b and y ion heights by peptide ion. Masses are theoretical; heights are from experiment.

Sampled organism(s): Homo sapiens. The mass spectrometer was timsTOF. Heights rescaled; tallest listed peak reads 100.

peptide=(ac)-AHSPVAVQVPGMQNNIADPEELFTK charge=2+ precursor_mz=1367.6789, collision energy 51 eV
338.146 98 b3
534.267 100 b5
704.373 88 b7
832.431 64 b8
863.451 95 y7
931.500 70 b9

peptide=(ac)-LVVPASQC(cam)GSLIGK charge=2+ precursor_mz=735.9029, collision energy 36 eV
255.170 100 b2
317.218 39 y3
354.239 30 b3
430.302 30 y4
451.292 39 b4
522.329 14 b5
574.356 25 y6
734.387 49 y7
737.419 51 b7
862.445 25 y8
897.450 43 b8
949.477 25 y9
954.471 21 b9
1020.514 22 y10
1117.567 98 y11
1216.635 12 y12
1267.672 22 b12

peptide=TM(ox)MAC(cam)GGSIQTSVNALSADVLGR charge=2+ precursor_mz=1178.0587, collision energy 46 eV
232.140 56 y2
345.224 100 y3
380.131 58 b3
451.168 76 b4
559.320 71 y5
611.199 78 b5
630.357 87 y6
717.389 78 y7
725.242 61 b7
830.473 26 y8
901.510 40 y9
925.358 60 b9
1015.553 58 y10
1053.416 64 b10
1154.464 88 b11
1302.701 41 y13
1430.760 95 y14

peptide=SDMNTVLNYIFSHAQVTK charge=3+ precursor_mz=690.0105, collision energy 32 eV
334.107 77 b3
448.150 34 b4
549.197 49 b5
654.341 38 y11^2+
683.383 59 y6
710.883 44 y12^2+
760.417 100 y13^2+
770.416 19 y7
797.372 66 b14^2+
810.941 80 y14^2+
867.962 63 y15^2+
917.484 58 y8
933.483 46 y16^2+
990.996 78 y17^2+
1307.674 45 y11

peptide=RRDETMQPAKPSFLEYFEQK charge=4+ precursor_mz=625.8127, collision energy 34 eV
275.171 14 y2
395.187 47 b6^2+
404.214 22 y3
428.236 24 b3
459.217 100 b7^2+
507.743 39 b8^2+
543.261 51 b9^2+
551.282 33 y4
552.274 34 y8^2+
557.279 24 b4
607.309 72 b10^2+
644.316 51 y10^2+
699.351 19 b12^2+
714.346 16 y5
772.886 36 b13^2+
789.367 18 b6
792.409 17 y13^2+
829.428 32 b14^2+
843.388 22 y6
893.949 19 b15^2+
917.426 12 b7
956.472 29 y7
975.481 26 b16^2+
1085.516 25 b9
1103.541 13 y8
1172.568 16 y19^2+
1190.573 18 y9
1213.611 16 b10
1287.626 32 y10

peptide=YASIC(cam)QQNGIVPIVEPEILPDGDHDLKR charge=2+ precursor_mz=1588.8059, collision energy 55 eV
840.432 100 y7
965.415 49 b8
1022.436 97 b9
1052.512 66 y9
1135.520 61 b10
1504.775 86 y13

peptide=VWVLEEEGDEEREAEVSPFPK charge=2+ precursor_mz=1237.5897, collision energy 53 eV
575.319 85 y5
627.350 100 b5
674.387 73 y6
1417.696 64 y12
1471.670 38 b12

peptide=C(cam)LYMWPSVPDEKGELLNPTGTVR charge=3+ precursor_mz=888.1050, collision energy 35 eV
274.122 48 b2
437.185 55 b3
485.788 56 y9^2+
568.226 25 b4
630.357 28 y6
642.867 64 y12^2+
707.388 73 y13^2+
744.400 57 y7
754.305 94 b5
813.428 100 y15^2+
851.358 26 b6
857.484 16 y8
862.963 33 y16^2+
903.415 14 b15^2+
906.479 48 y17^2+
938.390 29 b7
955.005 93 y18^2+
959.958 52 b16^2+
970.568 17 y9
1016.979 32 b17^2+
1037.458 48 b8
1048.045 48 y19^2+
1065.505 48 b18^2+
1099.611 18 y10
1113.565 46 y20^2+
1116.029 31 b19^2+
1144.540 35 b20^2+
1195.064 44 b21^2+
1195.096 72 y21^2+
1249.538 19 b10

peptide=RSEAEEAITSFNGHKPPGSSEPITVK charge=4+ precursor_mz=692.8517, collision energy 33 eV
347.229 65 y3
351.656 32 b6^2+
387.175 56 b7^2+
443.717 55 b8^2+
444.220 29 b4
494.241 70 b9^2+
507.777 32 y10^2+
556.303 94 y11^2+
557.366 52 y5
573.263 53 b5
620.351 74 y12^2+
686.408 24 y6
702.305 78 b6
717.391 18 y14^2+
765.353 36 b14^2+
773.342 75 b7
773.440 26 y7
774.412 29 y15^2+
829.400 13 b15^2+
847.947 26 y16^2+
886.427 45 b8
891.463 31 y17^2+
917.494 47 y9
941.987 100 y18^2+
987.474 33 b9
998.529 26 y19^2+
1014.547 35 y10
1034.047 51 y20^2+
1074.506 31 b10
1111.599 33 y11
1221.575 14 b11
1239.694 13 y12

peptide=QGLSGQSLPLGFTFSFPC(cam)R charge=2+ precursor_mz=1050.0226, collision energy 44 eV
299.171 17 b3
335.150 16 y2
386.203 59 b4
432.202 90 y3
443.225 18 b5
571.283 36 b6
579.271 29 y4
658.315 35 b7
666.303 48 y5
771.400 100 b8
813.371 16 y6
868.452 9 b9
914.419 12 y7
981.536 51 b10
1038.558 29 b11
1061.487 20 y8
1118.509 31 y9
1185.626 20 b12
1231.593 16 y10
1286.674 10 b13
1328.646 76 y11
1433.742 24 b14
1441.730 12 y12
1528.762 24 y13
1656.820 15 y14
1667.843 13 b16

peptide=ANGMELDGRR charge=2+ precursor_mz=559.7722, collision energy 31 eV
374.149 100 b4
388.242 57 y3
503.192 33 b5
503.268 49 y4
616.276 31 b6
616.353 59 y5
731.303 30 b7
745.395 25 y6
876.436 28 y7
933.457 31 y8
944.425 38 b9

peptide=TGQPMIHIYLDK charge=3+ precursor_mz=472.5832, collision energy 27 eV
262.140 43 y2
287.135 44 b3
375.224 36 y3
451.261 70 y7^2+
515.228 43 b5
516.781 59 y8^2+
538.287 55 y4
565.307 85 y9^2+
651.371 100 y5
788.430 36 y6
901.514 55 y7
1032.555 49 y8
1129.607 31 y9

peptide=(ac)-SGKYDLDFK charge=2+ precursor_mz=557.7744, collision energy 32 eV
294.181 76 y2
315.166 31 b3
409.208 61 y3
478.230 13 b4
522.292 26 y4
593.257 70 b5
637.319 31 y5
706.341 20 b6
800.383 100 y6
821.368 36 b7
928.477 52 y7
968.436 18 b8
985.499 17 y8